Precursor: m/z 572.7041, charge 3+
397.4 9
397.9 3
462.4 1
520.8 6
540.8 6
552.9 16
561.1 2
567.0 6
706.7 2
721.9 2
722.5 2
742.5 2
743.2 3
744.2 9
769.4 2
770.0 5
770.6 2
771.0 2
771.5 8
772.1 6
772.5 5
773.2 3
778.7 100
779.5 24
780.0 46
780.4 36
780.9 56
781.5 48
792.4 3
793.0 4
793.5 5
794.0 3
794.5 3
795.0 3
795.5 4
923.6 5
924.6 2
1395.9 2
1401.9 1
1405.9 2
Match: (+304.21)-K(+304.21)GESVK(+304.21)R
Confidence: 90%
Modified residues: a TMTpro tag on the N-terminus, a TMTpro tag on K1 and a TMTpro tag on K6
Precursor error: +1.7 ppm
Intensity explained: 8%
Backbone bonds with an ion: 2 of 6
Protein match: Poly(rC)-binding protein 1 (PCBP1, Q15365)
Protein's organism: Homo sapiens
Marked peaks: y(4)(2+) = 397.4 | parent-H2O(3+) = 567.0 | b(6)(2+) = 771.5 | y(4) = 793.5 | b(3) = 923.6 | b(3) 13C = 924.6

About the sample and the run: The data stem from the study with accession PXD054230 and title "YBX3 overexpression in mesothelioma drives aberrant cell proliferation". Species: Homo sapiens. Experimental condition: material: cultured cells; mixed conditions: mesothelioma patient-derived cell lines 7T, 8T, 13T and healthy primary control cells. Enzyme used for proteolysis: trypsin. Data were collected with CID fragmentation on Orbitrap Fusion Lumos. Fragment m/z values are accurate only to about 0.5.